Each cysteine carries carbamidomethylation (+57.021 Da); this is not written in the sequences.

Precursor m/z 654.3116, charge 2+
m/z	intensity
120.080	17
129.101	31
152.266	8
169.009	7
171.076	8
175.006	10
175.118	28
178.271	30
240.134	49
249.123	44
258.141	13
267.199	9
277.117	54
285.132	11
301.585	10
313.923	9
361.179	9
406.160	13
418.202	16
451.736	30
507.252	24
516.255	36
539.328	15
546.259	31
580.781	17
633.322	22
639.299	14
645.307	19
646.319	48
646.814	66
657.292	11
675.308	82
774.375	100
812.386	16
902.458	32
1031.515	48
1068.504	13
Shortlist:
- FEEKVEQGGER (0.99)
Elemental formula: C55H86N16O21
Theoretical neutral mass: 1306.6153 Da
Error: -5.1 ppm
Explained intensity: 70%
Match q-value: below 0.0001
Protein: Electrogenic sodium bicarbonate cotransporter 1 (Slc4a4, O88343)
Location: 134-144
Residues the ladder does not order: G9-E10
Marked peaks:
774.375: y7
675.308: y6
277.117: b2
240.134: internal EK-H2O
1031.515: y9
249.123: a2
516.255: y9++
902.458: y8
546.259: y5
451.736: y8++
175.118: y1
507.252: y9-H2O++
633.322: b5
645.307: precursor-H2O++
120.080: imm. F
580.781: y10++
418.202: y4
258.141: internal EK
406.160: b3
657.292: y6-H2O
361.179: y3

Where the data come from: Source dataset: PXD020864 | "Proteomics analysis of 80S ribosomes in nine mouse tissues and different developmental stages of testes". Sample organism: Mus musculus. Conditions of this sample: material: kidney; time: adult; extract: 80S ribosome (monosome) proteins. Proteolysis was carried out with trypsin. Instrument used: Orbitrap Fusion Lumos. Fragmentation used: HCD.